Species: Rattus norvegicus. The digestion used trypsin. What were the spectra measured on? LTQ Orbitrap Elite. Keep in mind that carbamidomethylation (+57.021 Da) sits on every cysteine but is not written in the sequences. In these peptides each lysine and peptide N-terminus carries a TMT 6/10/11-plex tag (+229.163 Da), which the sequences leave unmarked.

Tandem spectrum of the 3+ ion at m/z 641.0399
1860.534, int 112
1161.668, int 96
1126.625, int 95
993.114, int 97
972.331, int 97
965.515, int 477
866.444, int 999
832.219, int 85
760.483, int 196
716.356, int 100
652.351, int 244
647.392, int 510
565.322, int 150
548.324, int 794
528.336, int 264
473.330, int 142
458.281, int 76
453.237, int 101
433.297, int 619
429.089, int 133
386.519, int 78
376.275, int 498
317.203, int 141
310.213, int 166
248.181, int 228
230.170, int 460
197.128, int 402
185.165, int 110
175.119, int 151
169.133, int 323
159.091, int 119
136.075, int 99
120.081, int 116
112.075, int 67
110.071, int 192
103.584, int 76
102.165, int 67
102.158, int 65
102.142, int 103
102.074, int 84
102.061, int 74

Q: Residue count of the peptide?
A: 14 residues in total.

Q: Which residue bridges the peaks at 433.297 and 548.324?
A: The match is asparagine (N) with deamidation: gap 115.027, residue mass 115.027.

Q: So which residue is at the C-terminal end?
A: K, lysine.

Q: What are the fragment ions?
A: y1 +K 376.275, y2 +G 433.297, y3 +N[Deamidated] 548.324, y4 +V 647.392, y5 +I 760.483, y8++ +VPV 528.336, b1 +S 317.203, b3 +FT 565.322, b4 +S 652.351, b6 +VD 866.444, b7 +V 965.515, internal-VP-CO 169.133, internal-VP 197.128, internal-PVI 310.213, F immonium 120.081, whole tag 230.170

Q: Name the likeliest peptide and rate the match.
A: SFTSVDVPVIVN[Deamidated]GK (confident)

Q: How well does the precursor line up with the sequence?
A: The calculated m/z equals 641.0397; accordingly, the error equals +0.3 ppm.

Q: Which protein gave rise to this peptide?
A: Gamma-adducin (Add3, Q62847), residues 618 to 631.

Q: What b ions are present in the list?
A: b1, b3, b4, b6 and b7.